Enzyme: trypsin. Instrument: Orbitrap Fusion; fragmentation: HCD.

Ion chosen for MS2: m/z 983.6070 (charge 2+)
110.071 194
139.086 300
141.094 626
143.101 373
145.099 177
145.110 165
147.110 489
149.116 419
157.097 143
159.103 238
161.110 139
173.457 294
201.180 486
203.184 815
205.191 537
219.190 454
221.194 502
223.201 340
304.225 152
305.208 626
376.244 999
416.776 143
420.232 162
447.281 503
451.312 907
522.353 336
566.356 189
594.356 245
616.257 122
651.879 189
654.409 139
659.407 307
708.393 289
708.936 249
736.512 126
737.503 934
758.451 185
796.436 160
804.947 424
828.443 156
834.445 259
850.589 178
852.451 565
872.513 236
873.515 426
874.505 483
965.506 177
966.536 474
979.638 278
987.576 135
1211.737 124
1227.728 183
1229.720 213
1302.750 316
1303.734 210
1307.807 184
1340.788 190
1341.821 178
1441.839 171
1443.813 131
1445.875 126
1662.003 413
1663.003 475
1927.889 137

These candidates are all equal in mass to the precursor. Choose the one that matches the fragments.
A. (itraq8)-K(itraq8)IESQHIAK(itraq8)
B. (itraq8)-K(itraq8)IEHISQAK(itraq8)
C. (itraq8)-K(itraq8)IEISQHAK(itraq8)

Answer: C

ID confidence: very strong, 99%
Identified fragments:
110.071 immonium H
305.208 cleaved tag
451.312 y1
522.353 y2
654.409 b6^2+
659.407 y3
737.503 b1
758.451 b8^2+
850.589 b2
874.505 y5
979.638 b3
987.576 y6
1229.720 y8
1307.807 b6